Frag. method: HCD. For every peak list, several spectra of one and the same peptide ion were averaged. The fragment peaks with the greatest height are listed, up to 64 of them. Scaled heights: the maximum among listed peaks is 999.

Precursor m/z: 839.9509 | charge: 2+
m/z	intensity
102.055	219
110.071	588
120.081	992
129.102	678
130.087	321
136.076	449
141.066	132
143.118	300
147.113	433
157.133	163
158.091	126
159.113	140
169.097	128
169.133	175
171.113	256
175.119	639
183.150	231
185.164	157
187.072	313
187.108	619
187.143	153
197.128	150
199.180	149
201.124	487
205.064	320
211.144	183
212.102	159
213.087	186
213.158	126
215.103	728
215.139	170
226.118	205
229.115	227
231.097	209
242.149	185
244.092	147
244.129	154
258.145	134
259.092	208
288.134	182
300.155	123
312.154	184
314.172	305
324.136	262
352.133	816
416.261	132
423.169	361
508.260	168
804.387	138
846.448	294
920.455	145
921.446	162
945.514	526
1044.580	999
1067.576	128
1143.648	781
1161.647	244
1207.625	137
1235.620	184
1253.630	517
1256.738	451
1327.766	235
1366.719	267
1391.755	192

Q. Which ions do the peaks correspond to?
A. 1044.580 is y10; 120.081 is immonium F; 352.133 is b3; 1143.648 is y11; 175.119 is y1; 945.514 is y9; 1256.738 is y12; 423.169 is b4; 205.064 is b2; 846.448 is y8; 324.136 is a3; 1327.766 is y13; 242.149 is internal GIA; 288.134 is b3-CH4SO; 258.145 is internal SGI; 141.066 is b2-CH4SO; 416.261 is y4; 158.091 is y1-NH3

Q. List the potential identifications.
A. M(ox)GFALVVVTNQSGIAR, confident, 99%